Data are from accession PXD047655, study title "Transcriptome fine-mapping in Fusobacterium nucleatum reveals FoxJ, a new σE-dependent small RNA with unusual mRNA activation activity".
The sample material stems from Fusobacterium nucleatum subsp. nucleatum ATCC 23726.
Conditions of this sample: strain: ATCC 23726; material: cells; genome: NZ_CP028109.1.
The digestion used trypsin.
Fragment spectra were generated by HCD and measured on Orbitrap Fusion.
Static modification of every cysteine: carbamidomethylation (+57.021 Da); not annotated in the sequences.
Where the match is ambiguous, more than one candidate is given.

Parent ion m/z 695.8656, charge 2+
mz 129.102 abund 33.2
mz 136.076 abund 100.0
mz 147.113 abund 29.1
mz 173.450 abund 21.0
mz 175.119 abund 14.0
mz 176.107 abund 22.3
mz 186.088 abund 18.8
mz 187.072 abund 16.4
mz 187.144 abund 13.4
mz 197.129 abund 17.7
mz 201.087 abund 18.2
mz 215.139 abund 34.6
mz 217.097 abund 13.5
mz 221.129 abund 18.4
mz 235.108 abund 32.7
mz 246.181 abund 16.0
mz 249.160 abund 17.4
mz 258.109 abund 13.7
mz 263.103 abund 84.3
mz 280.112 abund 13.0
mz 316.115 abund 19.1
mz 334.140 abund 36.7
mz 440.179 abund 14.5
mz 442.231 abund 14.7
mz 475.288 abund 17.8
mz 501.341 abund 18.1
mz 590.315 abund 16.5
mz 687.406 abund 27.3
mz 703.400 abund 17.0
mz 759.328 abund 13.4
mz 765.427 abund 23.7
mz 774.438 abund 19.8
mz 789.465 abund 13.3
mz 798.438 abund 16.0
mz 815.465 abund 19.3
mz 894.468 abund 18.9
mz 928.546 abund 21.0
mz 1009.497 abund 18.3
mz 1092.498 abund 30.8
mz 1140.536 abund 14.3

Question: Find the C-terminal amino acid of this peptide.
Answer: Lysine, K.

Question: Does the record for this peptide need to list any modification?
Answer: No reportable modification.

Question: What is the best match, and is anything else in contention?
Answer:
  FDAELQADAALVK (prob. 0.99)

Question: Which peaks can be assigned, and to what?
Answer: {"b2": 263.103, "b3": 334.140, "y1-H2O": 129.102, "a2": 235.108, "y1": 147.113, "y7": 687.406, "y9": 928.546, "y8": 815.465, "int. DAE": 316.115, "y5": 501.341, "y2": 246.181, "y8-NH3": 798.438, "int. AELQ": 442.231, "int. ADA": 258.109}

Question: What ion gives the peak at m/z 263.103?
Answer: Ion: b2. m/z: 263.103. Corresponds to the first 2 residues (FD), charge 1+.

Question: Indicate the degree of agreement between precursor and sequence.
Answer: Taking 695.8643 as the calculated m/z, the error equals +1.9 ppm.

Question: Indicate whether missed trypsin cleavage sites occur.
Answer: No missed sites.

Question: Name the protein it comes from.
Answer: Phosphate acetyltransferase (pta, D5RD20), residues 241 to 253.